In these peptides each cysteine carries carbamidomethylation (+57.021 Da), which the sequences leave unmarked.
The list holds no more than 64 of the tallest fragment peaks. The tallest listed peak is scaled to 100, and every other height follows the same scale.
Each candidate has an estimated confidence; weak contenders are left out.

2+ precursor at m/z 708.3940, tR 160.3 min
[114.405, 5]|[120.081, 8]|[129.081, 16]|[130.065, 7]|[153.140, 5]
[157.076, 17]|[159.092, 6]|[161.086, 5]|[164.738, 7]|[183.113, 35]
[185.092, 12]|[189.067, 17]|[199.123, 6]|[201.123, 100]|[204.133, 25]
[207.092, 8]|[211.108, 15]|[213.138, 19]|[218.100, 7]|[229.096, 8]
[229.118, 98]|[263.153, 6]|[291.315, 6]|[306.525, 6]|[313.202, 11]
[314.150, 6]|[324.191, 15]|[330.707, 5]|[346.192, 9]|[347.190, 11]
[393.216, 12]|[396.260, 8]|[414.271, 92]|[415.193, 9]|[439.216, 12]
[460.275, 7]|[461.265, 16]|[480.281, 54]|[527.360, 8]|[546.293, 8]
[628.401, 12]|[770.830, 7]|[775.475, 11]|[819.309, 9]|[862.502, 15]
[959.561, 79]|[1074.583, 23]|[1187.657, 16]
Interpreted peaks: [(204.133, "y2+"), (414.271, "y4+"), (527.360, "y5+"), (628.401, "y6+"), (775.475, "y7+"), (862.502, "y8+"), (959.561, "y9+"), (480.281, "y9++"), (1074.583, "y10+"), (1187.657, "y11+"), (229.118, "b2+"), (396.260, "y4-H2O+"), (211.108, "b2-H2O+"), (324.191, "b3-H2O+"), (439.216, "b4-H2O+"), (201.123, "a2+"), (185.092, "int(PS)"), (546.293, "int(PSFTL)"), (120.081, "imm(F)")]
Peptide: EVLDPSFTLPIGK
Assignment confidence: 0.99
PTMs: none | Theoretical neutral mass: 1414.7708 Da | Matched intensity: 68% | Cleavages seen: 9 of 12 | Taxon: Physcomitrium patens

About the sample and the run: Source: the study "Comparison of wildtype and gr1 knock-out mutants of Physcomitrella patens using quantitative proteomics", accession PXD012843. The sample derives from Physcomitrium patens. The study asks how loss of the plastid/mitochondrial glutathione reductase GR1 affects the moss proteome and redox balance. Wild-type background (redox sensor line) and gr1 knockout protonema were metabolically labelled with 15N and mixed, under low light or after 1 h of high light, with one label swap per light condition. Conditions of this sample: material: protonema; treatment: high light; time: 1 h; mixed genotypes: wild type background (plastid roGFP2 sensor line) and gr1 knockout. The sample was digested using trypsin. Instrument: Q Exactive, HCD.